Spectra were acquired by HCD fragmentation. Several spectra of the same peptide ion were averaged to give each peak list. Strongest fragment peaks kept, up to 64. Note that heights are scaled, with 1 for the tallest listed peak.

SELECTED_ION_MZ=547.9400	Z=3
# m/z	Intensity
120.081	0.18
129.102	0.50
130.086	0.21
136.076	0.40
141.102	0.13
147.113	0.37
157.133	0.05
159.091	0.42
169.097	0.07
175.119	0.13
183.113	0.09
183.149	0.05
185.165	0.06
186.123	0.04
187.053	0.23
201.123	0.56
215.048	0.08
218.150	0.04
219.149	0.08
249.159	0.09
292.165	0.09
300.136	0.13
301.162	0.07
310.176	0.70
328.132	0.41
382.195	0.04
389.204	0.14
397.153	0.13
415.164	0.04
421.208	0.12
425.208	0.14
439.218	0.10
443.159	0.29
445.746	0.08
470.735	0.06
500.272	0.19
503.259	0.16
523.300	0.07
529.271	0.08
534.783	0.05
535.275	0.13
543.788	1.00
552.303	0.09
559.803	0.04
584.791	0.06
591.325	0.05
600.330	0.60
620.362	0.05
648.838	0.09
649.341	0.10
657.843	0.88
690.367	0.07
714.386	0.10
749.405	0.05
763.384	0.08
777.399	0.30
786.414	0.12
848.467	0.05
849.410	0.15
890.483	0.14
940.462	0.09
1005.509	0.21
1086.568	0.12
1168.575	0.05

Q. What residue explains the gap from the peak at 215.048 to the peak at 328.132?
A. The difference is 113.084, which corresponds to leucine or isoleucine (L/I), residue mass 113.084.

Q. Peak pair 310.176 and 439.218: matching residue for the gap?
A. Between the peaks lies a gap of 129.042, matching glutamate (E), for which the residue mass is 129.043.

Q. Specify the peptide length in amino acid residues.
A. 14 residues long.

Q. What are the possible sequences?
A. C(pyrocam)ALDISGRPHLEYK (confidence 0.99)

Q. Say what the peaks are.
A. 147.11 y1, 310.18 y2, 439.22 y3, 552.30 y4, 786.41 y6, 500.27 y8++, 1086.57 y9, 543.79 y9++, 600.33 y10++, 657.84 y11++, 714.39 y12++, 215.05 b2, 328.13 b3, 443.16 b4, 129.10 y1-H2O, 130.09 y1-NH3, 292.17 y2-H2O, 421.21 y3-H2O, 535.28 y4-NH3, 534.78 y9-H2O++, 591.33 y10-H2O++, 648.84 y11-H2O++, 187.05 a2, 300.14 a3, 415.16 a4, 183.11 internal-IS-H2O, 201.12 internal-IS, 301.16 internal-SGR, 136.08 immonium Y, 649.34 y11-H2O++ isotope